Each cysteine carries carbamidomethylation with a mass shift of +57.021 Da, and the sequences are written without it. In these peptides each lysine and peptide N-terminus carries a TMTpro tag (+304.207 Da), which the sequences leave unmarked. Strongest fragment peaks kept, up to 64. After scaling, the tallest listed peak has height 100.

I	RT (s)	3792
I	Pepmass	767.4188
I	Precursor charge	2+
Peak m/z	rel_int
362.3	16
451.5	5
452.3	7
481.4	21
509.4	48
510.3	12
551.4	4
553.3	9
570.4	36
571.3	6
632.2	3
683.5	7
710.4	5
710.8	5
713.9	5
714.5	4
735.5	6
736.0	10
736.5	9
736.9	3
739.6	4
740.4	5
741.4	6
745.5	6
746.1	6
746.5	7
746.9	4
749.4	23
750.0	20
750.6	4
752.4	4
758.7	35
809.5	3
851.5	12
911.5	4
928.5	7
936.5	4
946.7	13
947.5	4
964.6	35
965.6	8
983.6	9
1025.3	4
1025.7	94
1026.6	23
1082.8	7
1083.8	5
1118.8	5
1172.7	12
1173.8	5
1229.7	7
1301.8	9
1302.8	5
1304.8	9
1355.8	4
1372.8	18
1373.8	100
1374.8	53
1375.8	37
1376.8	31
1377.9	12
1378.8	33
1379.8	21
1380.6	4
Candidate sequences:
* GFPGTSLPGPSGR | 0.99
Mods: only the fixed ones
Chemical formula: C62[13C]7H109N17[15N]2O20
Calculated mass: 1532.8272 Da
Explained intensity: 46%
Organism: Homo sapiens
Ions assigned:
- 1025.7: y11
- 509.4: b2
- 570.4: y6
- 964.6: b7
- 758.7: prec-H2O++
- 1026.6: y11 13C
- 481.4: a2
- 362.3: b1
- 946.7: b7-H2O
- 1172.7: y12
- 851.5: b6
- 510.3: b2 13C
- 736.5: a5
- 553.3: y6-NH3
- 965.6: b7 13C
- 746.5: b5-H2O
- 928.5: y10
- 683.5: y7
- 571.3: y6 13C
- 1118.8: b9
- 1173.8: y12 13C
- 1302.8: b11
- 752.4: y8-H2O
- 911.5: y10-NH3

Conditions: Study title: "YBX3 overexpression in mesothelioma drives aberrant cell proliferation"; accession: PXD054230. Material from Homo sapiens was analysed. Experimental condition: material: cultured cells; extract: OOPS interface (RNA-bound proteins); mixed conditions: mesothelioma patient-derived cell lines 7T, 8T, 13T and healthy primary control cells. The protease here was trypsin. Precursors were fragmented using CID; instrument: Orbitrap Fusion Lumos. The fragment scans are low resolution (about ±0.5 m/z).